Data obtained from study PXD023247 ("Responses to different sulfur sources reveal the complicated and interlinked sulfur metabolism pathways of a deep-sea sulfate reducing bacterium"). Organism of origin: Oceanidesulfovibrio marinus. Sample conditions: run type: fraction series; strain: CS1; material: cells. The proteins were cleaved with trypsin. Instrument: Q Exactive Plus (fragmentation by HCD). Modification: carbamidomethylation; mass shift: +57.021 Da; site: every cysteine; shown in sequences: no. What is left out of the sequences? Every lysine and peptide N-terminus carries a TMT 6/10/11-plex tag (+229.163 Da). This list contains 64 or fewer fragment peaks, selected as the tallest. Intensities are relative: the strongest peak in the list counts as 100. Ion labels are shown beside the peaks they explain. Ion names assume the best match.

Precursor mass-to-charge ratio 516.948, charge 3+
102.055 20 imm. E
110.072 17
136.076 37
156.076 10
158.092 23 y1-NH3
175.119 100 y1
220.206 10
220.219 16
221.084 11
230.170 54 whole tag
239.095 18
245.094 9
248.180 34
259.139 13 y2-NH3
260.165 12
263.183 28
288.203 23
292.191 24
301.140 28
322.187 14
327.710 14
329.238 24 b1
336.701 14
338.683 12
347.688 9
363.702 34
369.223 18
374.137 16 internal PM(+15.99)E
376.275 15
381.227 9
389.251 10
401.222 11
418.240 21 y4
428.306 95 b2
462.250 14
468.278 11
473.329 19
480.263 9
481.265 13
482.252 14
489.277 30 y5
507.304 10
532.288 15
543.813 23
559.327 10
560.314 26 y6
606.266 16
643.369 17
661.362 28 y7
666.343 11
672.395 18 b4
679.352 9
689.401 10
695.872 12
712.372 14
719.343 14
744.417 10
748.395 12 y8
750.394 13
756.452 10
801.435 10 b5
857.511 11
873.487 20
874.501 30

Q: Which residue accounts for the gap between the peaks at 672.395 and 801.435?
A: Taking the difference yields 129.040, in agreement with glutamate (E), residue mass 129.043.

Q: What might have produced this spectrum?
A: VVPM(+15.99)ESTAAAATR
ID confidence: very high
Could also be: none

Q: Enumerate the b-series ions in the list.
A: b1, b2, b4 and b5.